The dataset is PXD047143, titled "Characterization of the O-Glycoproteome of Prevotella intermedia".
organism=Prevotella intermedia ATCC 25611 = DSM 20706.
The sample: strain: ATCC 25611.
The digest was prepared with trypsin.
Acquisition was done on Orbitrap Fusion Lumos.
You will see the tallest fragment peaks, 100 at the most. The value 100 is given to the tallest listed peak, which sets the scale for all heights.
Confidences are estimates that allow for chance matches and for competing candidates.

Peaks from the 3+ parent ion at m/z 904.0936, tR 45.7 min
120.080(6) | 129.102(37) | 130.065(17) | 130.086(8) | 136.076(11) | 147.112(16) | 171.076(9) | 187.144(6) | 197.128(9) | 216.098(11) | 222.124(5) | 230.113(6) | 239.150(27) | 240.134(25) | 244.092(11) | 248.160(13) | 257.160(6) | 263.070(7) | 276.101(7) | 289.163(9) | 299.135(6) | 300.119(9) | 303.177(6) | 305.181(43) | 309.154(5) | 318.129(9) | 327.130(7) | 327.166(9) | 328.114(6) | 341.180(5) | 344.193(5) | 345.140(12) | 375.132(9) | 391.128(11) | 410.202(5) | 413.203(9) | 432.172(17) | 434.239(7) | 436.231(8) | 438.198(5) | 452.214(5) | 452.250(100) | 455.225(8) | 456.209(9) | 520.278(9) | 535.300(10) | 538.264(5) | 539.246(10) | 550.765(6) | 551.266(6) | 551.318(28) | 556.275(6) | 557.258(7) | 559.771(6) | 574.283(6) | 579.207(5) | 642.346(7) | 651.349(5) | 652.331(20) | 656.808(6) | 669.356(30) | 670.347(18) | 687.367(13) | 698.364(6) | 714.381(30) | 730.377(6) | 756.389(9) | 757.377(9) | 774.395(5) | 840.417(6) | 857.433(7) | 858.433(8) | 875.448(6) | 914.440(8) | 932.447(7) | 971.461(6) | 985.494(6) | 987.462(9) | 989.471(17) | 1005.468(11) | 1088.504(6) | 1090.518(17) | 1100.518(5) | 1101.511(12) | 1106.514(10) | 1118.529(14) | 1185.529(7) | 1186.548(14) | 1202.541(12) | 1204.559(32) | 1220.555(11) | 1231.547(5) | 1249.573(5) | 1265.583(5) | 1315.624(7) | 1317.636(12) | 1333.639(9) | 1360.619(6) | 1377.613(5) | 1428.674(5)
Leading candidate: QKSETISTQDM[Oxidation]QLNTGW[Dioxidation]YVFGTK
Reliability: 0.90
Formula: C117H180N30O42S
Mass error: -0.1 ppm
Share of listed intensity explained: 68%
Bond coverage: 18 of 22
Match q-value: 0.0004
Order not shown by the fragments: Q1-K2, E4-T5, Q9-D10, M11-Q12
Peak assignments: 120.08 -> b2-H2O^2+, 129.10 -> y1-H2O, 130.09 -> y1-NH3, 136.08 -> Y immonium, 147.11 -> y1, 216.10 -> internal NT, 230.11 -> internal TQ, 239.15 -> b2-H2O, 240.13 -> b2-NH3, 244.09 -> internal QD, 248.16 -> y2, 257.16 -> b2, 263.07 -> internal DM[Oxidation], 276.10 -> internal M[Oxidation]Q, 300.12 -> internal SET-H2O, 305.18 -> y3, 318.13 -> internal SET, 327.13 -> internal TQD-H2O, 327.17 -> b3-NH3, 344.19 -> b3, 345.14 -> internal TQD, 391.13 -> internal QDM[Oxidation], 432.17 -> internal STQD, 434.24 -> y4-H2O, 452.25 -> y4, 455.23 -> b4-H2O, 456.21 -> b4-NH3, 550.77 -> b10-H2O^2+, 551.27 -> b10-H2O^2+ 13C, 551.32 -> y5, 556.28 -> b5-H2O, 557.26 -> b5-NH3, 559.77 -> b10^2+, 574.28 -> b5, 669.36 -> b6-H2O, 687.37 -> b6, 714.38 -> y6, 756.39 -> b7-H2O, 757.38 -> b7-NH3, 774.40 -> b7, 857.43 -> b8-H2O, 875.45 -> b8, 914.44 -> y7-H2O, 932.45 -> y7, 971.46 -> y8-H2O, 985.49 -> b9-H2O, 989.47 -> y8, 1090.52 -> y9, 1100.52 -> b10-H2O, 1101.51 -> b10-NH3, 1118.53 -> b10, 1186.55 -> y10-H2O, 1204.56 -> y10, 1317.64 -> y11, 1428.67 -> y12-NH3